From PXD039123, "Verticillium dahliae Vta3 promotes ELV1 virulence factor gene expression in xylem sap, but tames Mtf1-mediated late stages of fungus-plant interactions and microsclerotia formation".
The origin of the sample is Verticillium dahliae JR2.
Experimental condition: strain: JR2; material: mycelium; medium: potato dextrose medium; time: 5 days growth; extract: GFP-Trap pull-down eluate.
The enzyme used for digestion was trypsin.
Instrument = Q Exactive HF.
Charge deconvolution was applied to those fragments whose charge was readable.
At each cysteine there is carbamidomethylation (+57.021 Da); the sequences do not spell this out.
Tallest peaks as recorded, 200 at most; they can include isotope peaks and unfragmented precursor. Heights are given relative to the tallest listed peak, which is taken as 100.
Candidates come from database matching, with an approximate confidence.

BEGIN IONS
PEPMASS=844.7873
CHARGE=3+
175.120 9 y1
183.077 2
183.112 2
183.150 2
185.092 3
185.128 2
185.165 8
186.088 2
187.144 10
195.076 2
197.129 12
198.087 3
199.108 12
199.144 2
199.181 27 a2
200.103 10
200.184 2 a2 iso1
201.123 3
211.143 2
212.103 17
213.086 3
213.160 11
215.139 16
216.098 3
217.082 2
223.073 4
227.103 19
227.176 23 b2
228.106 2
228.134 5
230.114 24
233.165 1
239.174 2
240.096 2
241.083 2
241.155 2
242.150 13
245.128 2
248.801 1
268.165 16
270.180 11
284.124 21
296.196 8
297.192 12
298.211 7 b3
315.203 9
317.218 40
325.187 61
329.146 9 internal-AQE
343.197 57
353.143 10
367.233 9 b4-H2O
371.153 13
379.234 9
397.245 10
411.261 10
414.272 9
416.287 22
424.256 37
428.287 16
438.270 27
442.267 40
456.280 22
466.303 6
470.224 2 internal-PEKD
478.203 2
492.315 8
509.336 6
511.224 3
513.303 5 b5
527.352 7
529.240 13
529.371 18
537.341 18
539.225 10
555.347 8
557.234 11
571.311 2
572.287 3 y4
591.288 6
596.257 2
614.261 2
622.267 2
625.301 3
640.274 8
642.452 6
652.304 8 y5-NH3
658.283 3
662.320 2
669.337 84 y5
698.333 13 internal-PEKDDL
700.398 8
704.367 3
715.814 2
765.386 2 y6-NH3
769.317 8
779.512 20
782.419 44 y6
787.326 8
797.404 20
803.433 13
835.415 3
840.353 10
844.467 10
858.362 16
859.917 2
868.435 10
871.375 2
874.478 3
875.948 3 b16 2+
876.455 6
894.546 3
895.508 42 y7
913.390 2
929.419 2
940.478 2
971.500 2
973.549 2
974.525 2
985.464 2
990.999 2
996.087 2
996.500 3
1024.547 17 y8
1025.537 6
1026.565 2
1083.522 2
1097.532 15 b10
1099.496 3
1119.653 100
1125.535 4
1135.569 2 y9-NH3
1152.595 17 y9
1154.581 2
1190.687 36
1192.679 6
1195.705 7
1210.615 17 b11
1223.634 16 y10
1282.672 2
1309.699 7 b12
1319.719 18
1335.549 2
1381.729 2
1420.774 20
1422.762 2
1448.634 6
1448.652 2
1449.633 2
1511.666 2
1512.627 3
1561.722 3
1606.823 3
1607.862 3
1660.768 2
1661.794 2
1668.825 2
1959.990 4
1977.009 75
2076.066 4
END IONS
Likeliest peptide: IIASQPEKDDLVAQEILPFSYR
ID confidence: probable
Formula: C115H182N28O36
Mass error: +5.1 ppm
Matched intensity: 23%
Bonds covered: 13 of 21
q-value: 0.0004
Observed mass: 2531.340 Da
Probable second peptide in the scan: IGATLVPEGSWTEAPQDHIIVGLK [z=3] - b3 (242.150); y3 (317.218); b4 (343.197); y4 (416.287); b5 (456.280); y5 (529.371); b6 (555.347); y6 (642.452); y7 (779.512); y8 (894.546); y10 (1119.653); y11 (1190.687); y13 (1420.774); y18 (1977.009); y19 (2076.066)